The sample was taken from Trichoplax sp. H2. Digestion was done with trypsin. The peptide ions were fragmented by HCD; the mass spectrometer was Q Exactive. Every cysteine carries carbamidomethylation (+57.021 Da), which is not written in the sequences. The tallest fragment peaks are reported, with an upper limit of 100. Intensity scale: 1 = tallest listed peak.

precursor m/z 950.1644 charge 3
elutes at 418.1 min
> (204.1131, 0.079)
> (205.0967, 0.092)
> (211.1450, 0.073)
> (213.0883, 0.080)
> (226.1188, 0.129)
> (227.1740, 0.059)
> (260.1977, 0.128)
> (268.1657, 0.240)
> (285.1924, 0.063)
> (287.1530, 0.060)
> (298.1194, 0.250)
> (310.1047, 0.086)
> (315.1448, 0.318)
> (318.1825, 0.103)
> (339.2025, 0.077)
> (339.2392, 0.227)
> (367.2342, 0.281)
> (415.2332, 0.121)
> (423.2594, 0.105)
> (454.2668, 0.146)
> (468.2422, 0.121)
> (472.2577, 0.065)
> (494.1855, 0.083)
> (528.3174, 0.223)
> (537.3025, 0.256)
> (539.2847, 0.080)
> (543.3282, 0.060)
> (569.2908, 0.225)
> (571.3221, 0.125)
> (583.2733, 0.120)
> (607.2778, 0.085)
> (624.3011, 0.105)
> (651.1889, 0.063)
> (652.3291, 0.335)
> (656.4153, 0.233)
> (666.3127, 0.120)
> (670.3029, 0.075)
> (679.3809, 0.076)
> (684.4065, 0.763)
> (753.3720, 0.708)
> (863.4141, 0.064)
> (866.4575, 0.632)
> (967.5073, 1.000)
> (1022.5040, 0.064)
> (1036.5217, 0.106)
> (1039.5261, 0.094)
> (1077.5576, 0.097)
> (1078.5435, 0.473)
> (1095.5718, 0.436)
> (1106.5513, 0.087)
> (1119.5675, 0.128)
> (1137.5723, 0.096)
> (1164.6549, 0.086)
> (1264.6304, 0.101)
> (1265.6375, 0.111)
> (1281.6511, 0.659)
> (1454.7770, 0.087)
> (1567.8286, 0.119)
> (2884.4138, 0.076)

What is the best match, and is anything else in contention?
#1 FGIPLGVSPQLEDTLWQTLTDNYIK [firm, 99%]

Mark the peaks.
967.5073 y8, 684.4065 b7, 753.3720 y6, 1281.6511 y10, 866.4575 y7, 1078.5435 y9-NH3, 1095.5718 y9, 652.3291 y5, 315.1448 int WQ, 367.2342 int PLGV, 537.3025 y4, 268.1657 int GIP, 656.4153 a7, 528.3174 b5, 454.2668 int PLGVS, 226.1188 int PQ, 260.1977 y2, 468.2422 int PQLE, 415.2332 b4, 583.2733 int PQLED, 1567.8286 b15, 1265.6375 y10-NH3+i, 423.2594 y3, 318.1825 b3, 1264.6304 y10-NH3, 1077.5576 y9-H2O, 1039.5261 y17^2, 205.0967 b2, 494.1855 int TDNY, 539.2847 y9-H2O^2, 339.2025 int PQL, 211.1450 int IP

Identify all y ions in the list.
y2, y3, y4, y5, y6, y7, y8, y9, y10 and y17.

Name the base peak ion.
At m/z 967.5073 the ion is y8, which denotes the last 8 residues (TLTDNYIK), charge 1+.

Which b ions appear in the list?
b2, b3, b4, b5, b7 and b15.